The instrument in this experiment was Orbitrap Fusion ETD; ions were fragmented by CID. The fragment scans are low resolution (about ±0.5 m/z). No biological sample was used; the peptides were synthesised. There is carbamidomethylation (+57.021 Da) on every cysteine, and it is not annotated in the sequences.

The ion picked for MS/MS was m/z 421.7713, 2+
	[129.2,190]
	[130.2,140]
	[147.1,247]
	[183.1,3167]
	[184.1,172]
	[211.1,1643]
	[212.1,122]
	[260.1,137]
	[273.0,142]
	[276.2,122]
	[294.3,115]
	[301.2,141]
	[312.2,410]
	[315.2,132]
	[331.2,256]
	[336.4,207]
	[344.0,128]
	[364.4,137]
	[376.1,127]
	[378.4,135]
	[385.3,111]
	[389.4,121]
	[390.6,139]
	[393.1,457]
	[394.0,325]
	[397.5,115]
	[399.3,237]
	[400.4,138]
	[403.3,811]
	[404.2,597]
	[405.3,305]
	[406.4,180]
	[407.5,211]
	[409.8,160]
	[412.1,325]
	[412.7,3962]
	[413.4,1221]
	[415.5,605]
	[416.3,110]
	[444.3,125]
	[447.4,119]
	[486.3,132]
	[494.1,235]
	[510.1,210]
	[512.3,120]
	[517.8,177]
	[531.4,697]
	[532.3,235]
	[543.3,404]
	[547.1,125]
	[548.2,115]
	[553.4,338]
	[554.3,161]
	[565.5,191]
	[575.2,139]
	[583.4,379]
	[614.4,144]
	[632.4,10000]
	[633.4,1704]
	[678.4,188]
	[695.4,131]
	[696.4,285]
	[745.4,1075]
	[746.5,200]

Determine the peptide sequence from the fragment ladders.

In neutral form, the 2+ precursor at m/z 421.7713 has a mass of 841.528 Da.

With water plus a proton (19.018) as the starting point, the y ladder from the C-terminus reads:
y1 147.1: +128.1 = K/Q
y3 331.2: +184.1 = possibly A + L/I, or P + S
y5 531.4: +200.2 = possibly A + E, or L/I + S, or T + V
y6 632.4: +101.0 = T
y7 745.4: +113.0 = L/I
Between the last y ion and the whole peptide (MH+): 97.1 = P

For the b series, read from the N-terminus and start from a proton (1.007):
b2 211.1: +210.1 = possibly L/I + P
b3 312.2: +101.1 = T
b4 399.3: +87.1 = S
b6 583.4: +184.1 = possibly A + L/I, or P + S
b7 696.4: +113.0 = L/I
Going from the last b ion to the whole peptide (MH+ minus water): 128.1 = K/Q

Joining the ladders at b 399.3 and y 331.2: 113.0 = L/I
Joining the ladders at b 583.4 and y 331.2: 71.1 = A

The peptide matched here is PITSIALK; its mass is calculated as 841.527 Da. The masses do not tell L from I or K from Q, so that choice is not read from the ladders.

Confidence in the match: 99%
Ions assigned:
y1	147.1
a2	183.1
b2	211.1
b3	312.2
y3	331.2
b4	399.3
precursor-H2O 2+	412.7
y5	531.4
y5 M+1	532.3
b6	583.4
y6	632.4
y6 M+1	633.4
b7	696.4
y7	745.4
y7 M+1	746.5